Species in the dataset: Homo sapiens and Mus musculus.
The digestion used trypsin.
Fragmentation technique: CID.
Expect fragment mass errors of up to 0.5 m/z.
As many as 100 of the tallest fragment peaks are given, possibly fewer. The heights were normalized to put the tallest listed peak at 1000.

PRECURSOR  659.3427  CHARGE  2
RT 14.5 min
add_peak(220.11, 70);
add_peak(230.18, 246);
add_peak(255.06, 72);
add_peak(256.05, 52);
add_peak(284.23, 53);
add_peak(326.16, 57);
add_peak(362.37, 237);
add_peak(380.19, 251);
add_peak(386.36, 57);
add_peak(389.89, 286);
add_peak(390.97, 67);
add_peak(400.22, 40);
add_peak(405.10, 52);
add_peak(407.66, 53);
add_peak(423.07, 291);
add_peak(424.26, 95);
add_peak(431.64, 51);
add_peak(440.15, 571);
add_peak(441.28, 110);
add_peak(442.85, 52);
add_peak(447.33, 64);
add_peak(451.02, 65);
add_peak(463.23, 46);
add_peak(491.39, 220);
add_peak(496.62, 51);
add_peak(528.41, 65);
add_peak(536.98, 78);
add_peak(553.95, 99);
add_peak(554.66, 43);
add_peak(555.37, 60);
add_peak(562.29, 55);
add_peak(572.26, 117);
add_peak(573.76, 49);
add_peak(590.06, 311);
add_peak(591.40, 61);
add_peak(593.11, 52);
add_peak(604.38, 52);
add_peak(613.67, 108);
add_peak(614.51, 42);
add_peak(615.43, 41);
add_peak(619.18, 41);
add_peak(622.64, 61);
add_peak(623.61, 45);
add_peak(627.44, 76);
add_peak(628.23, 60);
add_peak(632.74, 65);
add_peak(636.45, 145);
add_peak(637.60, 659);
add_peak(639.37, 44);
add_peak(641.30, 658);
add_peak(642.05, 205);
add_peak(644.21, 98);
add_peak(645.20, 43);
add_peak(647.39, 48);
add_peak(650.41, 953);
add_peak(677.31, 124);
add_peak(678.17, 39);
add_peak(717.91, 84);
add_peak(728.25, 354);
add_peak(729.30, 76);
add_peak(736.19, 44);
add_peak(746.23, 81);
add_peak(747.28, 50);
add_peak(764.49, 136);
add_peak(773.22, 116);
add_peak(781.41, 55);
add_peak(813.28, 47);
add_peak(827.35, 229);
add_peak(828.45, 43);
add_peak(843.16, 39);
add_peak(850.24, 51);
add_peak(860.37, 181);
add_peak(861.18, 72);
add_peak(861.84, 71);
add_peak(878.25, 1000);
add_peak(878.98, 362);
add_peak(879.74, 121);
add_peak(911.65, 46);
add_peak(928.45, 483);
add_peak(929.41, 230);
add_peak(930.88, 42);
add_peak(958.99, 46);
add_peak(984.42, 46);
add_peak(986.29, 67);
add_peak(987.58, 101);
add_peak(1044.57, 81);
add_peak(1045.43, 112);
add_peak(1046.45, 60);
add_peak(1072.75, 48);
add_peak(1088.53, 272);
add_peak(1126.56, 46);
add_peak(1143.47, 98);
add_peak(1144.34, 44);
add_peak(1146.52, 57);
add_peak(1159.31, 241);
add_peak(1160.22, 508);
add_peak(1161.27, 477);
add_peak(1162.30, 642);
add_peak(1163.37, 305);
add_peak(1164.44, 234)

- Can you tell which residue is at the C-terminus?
  Arginine (R)

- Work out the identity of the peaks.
  y4: 440.15
y6: 641.30
y7: 728.25
y8: 827.35
y9: 928.45
b1: 389.89
b2: 491.39
b3: 590.06
b4: 677.31
b5: 764.49
b6: 878.25
b9: 1143.47
y3-NH3: 326.16
y4-NH3: 423.07
b3-H2O: 572.26
b5-H2O: 746.23
b6-H2O: 860.37
b9-NH3: 1126.56
a2: 463.23
a3: 562.29
p-H2O++: 650.41
b1 isotope: 390.97
y4-NH3 isotope: 424.26
y4 isotope: 441.28
b4 isotope: 678.17
y7 isotope: 729.30
b5-H2O isotope: 747.28
y8 isotope: 828.45
y9 isotope: 929.41
b9 isotope: 1144.34

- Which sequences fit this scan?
  (tmt)-C(cam)TVSSNPPAR
Confidence: very high
Close rivals: n/a

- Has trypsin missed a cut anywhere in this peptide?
  No.

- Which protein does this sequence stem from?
  MAM domain-containing glycosylphosphatidylinositol anchor protein 1 (Mdga1, Q0PMG2, Mus musculus), residues 157 to 166.

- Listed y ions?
  y4, y6, y7, y8 and y9.

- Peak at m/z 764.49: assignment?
  Ion: b5. m/z: 764.49. Corresponds to the first 5 residues (CTVSS), charge 1+.